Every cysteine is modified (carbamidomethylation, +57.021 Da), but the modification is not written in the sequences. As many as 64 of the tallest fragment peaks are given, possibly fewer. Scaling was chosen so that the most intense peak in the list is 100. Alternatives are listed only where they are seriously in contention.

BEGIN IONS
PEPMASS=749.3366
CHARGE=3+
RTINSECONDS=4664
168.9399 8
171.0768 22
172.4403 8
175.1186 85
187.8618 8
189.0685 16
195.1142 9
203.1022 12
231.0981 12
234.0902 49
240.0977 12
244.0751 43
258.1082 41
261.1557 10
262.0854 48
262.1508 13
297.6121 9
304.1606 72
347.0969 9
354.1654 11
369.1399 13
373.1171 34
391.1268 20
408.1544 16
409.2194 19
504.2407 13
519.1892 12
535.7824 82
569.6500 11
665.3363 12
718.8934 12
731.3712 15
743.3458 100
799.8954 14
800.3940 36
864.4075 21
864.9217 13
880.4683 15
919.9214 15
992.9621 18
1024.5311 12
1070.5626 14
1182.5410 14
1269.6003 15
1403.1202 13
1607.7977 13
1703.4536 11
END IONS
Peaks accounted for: y1 175.1186, internal-TE-CO 203.1022, internal-TE 231.0981, a2 234.0902, internal-EQ-H2O 240.0977, b2-H2O 244.0751, internal-EQ 258.1082, b2 262.0854, y2 304.1606, b3-H2O 373.1171, b3 391.1268, y4 504.2407, b4 519.1892, y9++ 535.7824, y14++ 743.3458, y15++ 799.8954, y16++ 864.4075, y17-NH3++ 919.9214, y18++ 992.9621, y9 1070.5626
Top hit: CTEQELGGADDPARLEAEER (prob. 0.90)
Mods: only the fixed ones
Explained intensity: 66%
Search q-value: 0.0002
Protein's organism: Mus musculus
Precursor neutral mass: 2244.988 Da
Order taken from the database: C1-T2, G7-D11, P12-E16, A17-E18

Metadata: The sample was sourced from Mus musculus. Conditions of this sample: material: whole brain lysate immunoprecipitate; treatment: control IgG IP; extract: gel plug in-gel tryptic digest. The digest was prepared with trypsin. Fragmentation by HCD; spectra measured on Q Exactive Plus.